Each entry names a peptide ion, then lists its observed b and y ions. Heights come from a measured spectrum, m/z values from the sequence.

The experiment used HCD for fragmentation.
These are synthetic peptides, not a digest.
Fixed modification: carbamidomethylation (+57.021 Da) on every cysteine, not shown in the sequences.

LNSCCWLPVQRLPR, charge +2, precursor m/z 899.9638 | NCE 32
175.119 46 y1
228.134 42 b2
272.172 88 y2
315.166 29 b3
385.256 46 y3
433.272 17 y7++
582.854 12 y9++
635.228 12 b5
662.869 12 y10++
742.884 38 y11++
786.400 71 y12++
821.307 33 b6
843.422 71 y13++
865.537 100 y7
934.391 38 b7
978.621 29 y8
1414.672 25 b11
1527.756 12 b12

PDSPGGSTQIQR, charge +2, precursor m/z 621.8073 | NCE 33
175.119 13 y1
213.087 66 b2
300.119 56 b3
303.178 9 y2
416.262 8 y3
472.251 68 y9++
515.767 32 y10++
544.320 7 y4
645.368 9 y5
732.400 11 y6
789.421 25 y7
846.443 48 y8
943.496 100 y9
1030.528 39 y10
1145.555 26 y11

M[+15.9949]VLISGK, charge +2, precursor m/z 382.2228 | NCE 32
147.113 22 y1
204.134 32 y2
247.111 15 b2
259.171 1 y5++
291.166 100 y3
360.195 15 b3
404.250 43 y4
517.334 44 y5
616.403 8 y6